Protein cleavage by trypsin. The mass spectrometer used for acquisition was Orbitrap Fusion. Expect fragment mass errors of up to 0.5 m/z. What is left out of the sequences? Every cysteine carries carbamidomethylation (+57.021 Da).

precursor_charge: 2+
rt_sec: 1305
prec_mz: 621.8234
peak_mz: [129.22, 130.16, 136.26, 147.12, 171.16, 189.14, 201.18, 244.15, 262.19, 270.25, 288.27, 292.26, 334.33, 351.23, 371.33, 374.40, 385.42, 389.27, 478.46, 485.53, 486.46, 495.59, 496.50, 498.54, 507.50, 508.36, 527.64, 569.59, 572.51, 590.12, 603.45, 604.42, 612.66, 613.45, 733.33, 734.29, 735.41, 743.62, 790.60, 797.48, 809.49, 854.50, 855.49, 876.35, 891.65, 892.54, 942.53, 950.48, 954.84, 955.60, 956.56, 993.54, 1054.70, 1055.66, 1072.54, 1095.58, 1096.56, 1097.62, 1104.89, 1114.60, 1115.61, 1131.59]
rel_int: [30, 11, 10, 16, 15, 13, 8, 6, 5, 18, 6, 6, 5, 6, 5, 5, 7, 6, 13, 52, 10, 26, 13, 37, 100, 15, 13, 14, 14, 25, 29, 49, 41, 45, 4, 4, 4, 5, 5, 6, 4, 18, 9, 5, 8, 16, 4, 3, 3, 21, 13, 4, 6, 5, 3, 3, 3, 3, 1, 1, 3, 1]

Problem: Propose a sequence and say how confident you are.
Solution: STVTGVEM[Oxidation]FKK - secure

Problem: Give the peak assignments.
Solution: [(612.66, "prec-H2O²⁺"), (129.22, "y1-H2O"), (955.60, "y8"), (270.25, "b3-H2O"), (854.50, "y7"), (147.12, "y1"), (171.16, "b2-H2O"), (569.59, "y10-H2O²⁺ or y4"), (478.46, "y8²⁺"), (189.14, "b2"), (956.56, "y8 M+1"), (855.49, "y7 M+1"), (389.27, "b4"), (1054.70, "y9"), (288.27, "b3"), (797.48, "y6"), (371.33, "b4-H2O"), (950.48, "b9-H2O"), (1096.56, "b10")]

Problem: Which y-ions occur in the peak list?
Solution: y1, y6, y7, y8 and y9.

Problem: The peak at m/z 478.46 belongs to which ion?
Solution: You are looking at y8²⁺ at m/z 478.46, which corresponds to the last 8 residues (TGVEMFKK), charge 2+.

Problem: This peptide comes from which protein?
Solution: Elongation factor Tu, mitochondrial (TUFA, Q9ZT91), residues 314 to 324 (shared; other genes: 3).